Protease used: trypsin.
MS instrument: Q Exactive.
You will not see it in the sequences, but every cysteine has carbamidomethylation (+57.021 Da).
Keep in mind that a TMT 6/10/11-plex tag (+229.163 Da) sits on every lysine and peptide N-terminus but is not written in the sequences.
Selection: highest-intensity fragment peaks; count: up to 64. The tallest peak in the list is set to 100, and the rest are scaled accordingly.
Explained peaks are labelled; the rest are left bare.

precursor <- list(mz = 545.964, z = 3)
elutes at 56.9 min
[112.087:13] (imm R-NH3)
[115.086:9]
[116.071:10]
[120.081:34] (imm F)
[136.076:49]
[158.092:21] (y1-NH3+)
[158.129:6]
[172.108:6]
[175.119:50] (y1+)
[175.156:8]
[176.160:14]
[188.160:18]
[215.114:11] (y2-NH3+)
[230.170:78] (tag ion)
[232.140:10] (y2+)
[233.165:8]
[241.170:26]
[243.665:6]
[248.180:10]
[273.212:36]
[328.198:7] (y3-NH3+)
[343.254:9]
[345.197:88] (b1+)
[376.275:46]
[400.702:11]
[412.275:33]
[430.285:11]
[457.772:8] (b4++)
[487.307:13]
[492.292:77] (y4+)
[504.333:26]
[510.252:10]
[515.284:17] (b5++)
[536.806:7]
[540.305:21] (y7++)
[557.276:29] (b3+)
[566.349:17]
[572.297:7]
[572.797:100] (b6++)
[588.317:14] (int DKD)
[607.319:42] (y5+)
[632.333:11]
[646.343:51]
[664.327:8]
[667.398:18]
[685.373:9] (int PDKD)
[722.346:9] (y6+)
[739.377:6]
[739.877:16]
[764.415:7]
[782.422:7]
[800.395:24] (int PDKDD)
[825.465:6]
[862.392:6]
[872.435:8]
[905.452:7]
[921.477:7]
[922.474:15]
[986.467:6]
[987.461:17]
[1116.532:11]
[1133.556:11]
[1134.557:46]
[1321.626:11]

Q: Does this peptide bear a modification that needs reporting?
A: No, nothing to report.

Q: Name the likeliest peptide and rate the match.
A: DPDKDDFLGR
Probability: 99%

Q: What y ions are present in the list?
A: y1, y2, y4, y5, y6 and y7.

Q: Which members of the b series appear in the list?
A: b1, b3, b4, b5 and b6.

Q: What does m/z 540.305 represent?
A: At m/z 540.305 the ion is y7++, which denotes the last 7 residues (KDDFLGR), charge 2+.

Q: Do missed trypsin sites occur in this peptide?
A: missed=1; after K4.